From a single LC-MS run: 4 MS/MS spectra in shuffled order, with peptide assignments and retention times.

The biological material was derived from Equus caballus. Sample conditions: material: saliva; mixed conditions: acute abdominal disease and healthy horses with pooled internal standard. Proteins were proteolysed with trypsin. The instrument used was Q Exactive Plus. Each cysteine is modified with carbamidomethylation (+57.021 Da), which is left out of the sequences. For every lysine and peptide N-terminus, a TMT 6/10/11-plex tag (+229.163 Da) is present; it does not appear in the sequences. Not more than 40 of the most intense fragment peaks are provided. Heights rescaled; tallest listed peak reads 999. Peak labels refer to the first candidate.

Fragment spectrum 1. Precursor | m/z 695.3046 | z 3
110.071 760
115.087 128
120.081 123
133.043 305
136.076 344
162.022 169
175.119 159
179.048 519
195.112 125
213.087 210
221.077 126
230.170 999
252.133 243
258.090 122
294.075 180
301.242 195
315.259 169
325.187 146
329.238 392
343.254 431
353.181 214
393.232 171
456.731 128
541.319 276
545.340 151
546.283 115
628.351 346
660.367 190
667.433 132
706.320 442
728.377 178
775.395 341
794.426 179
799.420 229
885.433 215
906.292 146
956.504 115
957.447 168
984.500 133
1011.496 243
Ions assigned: intact tag at 230.170; y1 at 179.048; b1 at 329.238; b4 at 628.351; C(cam) immonium at 133.043; b3 at 541.319; b6 at 885.433; a1 at 301.242; y2 at 294.075; y7 at 906.292; b7 at 984.500; a7 at 956.504
First choice: VPDSPCVPPPPCEEDC (confidence 99%)
Recorded at 76.8 min

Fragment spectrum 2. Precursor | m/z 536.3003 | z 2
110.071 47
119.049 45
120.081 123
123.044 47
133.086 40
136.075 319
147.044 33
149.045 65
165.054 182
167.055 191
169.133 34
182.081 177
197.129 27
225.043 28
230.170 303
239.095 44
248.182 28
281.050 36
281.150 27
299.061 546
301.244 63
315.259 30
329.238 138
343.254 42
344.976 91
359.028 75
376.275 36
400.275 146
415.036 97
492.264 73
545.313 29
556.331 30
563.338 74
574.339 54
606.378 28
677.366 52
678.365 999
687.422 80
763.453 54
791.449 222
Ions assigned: b4 at 678.365; Y immonium at 136.075; intact tag at 230.170; b5 at 791.449; y1 at 182.081; b2 at 400.275; b1 at 329.238; b3 at 563.338; a1 at 301.244; a5 at 763.453; y2 at 281.150
First choice: VAYDLVY (confidence 99%)
Recorded at 95.2 min

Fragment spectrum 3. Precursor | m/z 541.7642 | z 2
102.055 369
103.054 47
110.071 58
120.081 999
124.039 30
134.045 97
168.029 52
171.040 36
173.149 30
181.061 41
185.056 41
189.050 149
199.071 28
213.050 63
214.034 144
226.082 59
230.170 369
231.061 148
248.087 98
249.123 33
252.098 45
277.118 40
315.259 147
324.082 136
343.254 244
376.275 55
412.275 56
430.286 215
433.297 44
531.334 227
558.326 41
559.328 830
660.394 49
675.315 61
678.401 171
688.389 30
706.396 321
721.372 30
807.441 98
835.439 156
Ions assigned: F immonium at 120.081; b3 at 559.328; E immonium at 102.055; intact tag at 230.170; b4 at 706.396; b1 at 343.254; a3 at 531.334; b2 at 430.286; a4 at 678.401; b5 at 835.439; y2-NH3 at 231.061; a1 at 315.259; a5 at 807.441; y2 at 248.087; y1 at 134.045; b2-H2O at 412.275; EF internal at 277.118; EF-CO internal at 249.123; b4-H2O at 688.389
First choice: ISEFEND (confidence 99%)
Recorded at 77.3 min

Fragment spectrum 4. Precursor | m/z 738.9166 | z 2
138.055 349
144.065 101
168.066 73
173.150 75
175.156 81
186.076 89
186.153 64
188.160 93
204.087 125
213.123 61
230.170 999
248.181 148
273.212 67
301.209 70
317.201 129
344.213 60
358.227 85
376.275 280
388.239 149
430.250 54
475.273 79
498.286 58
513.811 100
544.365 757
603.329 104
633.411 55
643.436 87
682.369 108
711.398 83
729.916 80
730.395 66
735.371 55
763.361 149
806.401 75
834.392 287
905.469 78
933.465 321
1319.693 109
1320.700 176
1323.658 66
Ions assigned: intact tag at 230.170; y3 at 544.365; b7 at 933.465; b6 at 834.392; y1 at 376.275; b2 at 388.239; b5 at 763.361; b1 at 317.201; b4 at 603.329; y4 at 643.436; prec-H2O^2 at 729.916; b3 at 475.273; a7 at 905.469; a6 at 806.401; prec-NH3^2 at 730.395
First choice: SASQCAVPAK (confidence 99%)
Recorded at 51.4 min